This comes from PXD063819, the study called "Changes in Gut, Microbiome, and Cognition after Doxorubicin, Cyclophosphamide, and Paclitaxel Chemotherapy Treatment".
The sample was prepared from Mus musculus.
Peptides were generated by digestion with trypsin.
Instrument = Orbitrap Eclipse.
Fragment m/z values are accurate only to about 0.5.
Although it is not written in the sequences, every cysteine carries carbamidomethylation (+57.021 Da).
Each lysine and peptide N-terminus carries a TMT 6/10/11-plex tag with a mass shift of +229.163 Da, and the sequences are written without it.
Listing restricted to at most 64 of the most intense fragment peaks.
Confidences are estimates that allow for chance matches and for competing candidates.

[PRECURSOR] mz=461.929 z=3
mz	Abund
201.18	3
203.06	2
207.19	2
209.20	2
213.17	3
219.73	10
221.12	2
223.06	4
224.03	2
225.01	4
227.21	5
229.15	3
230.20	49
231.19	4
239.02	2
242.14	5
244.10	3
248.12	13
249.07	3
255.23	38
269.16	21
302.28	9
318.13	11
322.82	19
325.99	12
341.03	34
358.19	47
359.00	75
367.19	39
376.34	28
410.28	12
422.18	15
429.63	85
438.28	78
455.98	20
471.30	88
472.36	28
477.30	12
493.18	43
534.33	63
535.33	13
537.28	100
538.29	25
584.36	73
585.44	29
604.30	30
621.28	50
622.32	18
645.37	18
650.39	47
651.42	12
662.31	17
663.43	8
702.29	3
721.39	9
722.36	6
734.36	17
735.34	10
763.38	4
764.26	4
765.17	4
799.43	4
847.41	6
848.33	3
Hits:
#1 HAVLIQASCR 99%
Modifications: only the fixed ones
Intensity explained: 39%
Bond coverage: 7 of 9
Protein match: Molybdenum cofactor biosynthesis protein 1 (Mocs1, Q5RKZ7)
Protein positions: 573-582
Organism: Mus musculus
Stretches of unproven order: S8-R10
Peak identities:
mz,ion
422.18,y3 +SCR
493.18,y4 +A
621.28,y5 +Q
734.36,y6 +I
847.41,y7 +L
367.19,b1 +H
438.28,b2 +A
219.73,b2++
537.28,b3 +V
269.16,b3++
650.39,b4 +L
763.38,b5 +I
318.13,y2-NH3
302.28,y5-H2O++
410.28,a2
455.98,precursor-H2O+++
538.29,b3 iso1
622.32,y5 iso1
651.42,b4 iso1
735.34,y6 iso1
848.33,y7 iso1